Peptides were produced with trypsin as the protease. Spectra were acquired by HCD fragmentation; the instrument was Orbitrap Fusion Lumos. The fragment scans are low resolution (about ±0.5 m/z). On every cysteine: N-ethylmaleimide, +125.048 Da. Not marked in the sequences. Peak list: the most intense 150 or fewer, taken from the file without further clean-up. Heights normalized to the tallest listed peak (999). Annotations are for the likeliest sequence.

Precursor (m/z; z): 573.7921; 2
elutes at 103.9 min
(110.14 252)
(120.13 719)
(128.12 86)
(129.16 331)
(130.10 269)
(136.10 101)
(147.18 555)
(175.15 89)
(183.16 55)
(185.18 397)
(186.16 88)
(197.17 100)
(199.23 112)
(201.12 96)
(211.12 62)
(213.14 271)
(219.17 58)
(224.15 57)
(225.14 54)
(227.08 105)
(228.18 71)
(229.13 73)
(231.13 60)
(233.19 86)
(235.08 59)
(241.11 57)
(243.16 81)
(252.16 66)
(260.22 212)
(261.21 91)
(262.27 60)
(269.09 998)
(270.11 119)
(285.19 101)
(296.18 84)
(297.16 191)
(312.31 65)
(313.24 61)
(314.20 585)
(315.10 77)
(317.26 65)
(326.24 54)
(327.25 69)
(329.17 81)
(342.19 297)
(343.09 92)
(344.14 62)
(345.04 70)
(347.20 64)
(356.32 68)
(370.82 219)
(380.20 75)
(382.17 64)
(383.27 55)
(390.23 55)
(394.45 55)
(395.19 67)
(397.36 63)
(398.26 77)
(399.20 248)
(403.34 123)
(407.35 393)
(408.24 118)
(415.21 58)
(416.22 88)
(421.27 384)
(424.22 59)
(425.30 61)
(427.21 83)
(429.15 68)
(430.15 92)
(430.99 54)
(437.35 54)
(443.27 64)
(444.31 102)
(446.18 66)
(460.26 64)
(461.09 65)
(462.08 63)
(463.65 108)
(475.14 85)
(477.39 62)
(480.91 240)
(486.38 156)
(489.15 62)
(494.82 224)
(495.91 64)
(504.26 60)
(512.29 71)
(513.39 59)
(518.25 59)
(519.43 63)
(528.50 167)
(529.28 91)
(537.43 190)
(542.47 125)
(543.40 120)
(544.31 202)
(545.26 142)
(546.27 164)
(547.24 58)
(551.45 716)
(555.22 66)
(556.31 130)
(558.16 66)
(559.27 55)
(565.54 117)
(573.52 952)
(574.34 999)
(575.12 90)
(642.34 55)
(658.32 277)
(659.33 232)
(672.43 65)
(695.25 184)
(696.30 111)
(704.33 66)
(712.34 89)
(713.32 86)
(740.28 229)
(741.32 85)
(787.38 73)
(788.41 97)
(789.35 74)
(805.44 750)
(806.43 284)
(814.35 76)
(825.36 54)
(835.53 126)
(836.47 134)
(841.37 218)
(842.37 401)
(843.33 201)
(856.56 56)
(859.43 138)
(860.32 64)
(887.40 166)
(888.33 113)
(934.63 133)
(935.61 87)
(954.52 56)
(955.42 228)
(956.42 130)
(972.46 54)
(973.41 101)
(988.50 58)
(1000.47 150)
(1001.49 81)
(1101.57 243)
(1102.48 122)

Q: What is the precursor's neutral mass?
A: The neutral mass is 1145.570 Da, from (m/z − 1.00728) × 2.

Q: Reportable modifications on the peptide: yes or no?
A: None.

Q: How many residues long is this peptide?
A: Peptide length = 8 residues.

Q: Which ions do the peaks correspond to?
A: 147.18 [y1+], 260.22 [y2+], 407.35 [y3+], 544.31 [y4+], 658.32 [y5+], 805.44 [y6+], 403.34 [y6++], 342.19 [b2+], 489.15 [b3+], 740.28 [b5+], 887.40 [b6+], 1000.47 [b7+], 129.16 [y1-H2O+], 243.16 [y2-NH3+], 390.23 [y3-NH3+], 201.12 [a1+], 314.20 [a2+], 110.14 [imm(H)], 120.13 [imm(F)], 408.24 [y3+ M+1], 741.32 [b5+ M+1], 806.43 [y6+ M+1], 888.33 [b6+ M+1], 1001.49 [b7+ M+1]

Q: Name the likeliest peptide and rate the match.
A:
* CLFNHFLK (98%)

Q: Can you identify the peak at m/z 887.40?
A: At m/z 887.40: b6+, corresponding to the first 6 residues (CLFNHF), charge 1+.

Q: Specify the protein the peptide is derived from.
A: RNA ligase 1 (RLIG1, Q8N999, Homo sapiens), residues 302 to 309.

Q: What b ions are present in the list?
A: b2, b3, b5, b6 and b7.

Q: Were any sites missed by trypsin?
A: None.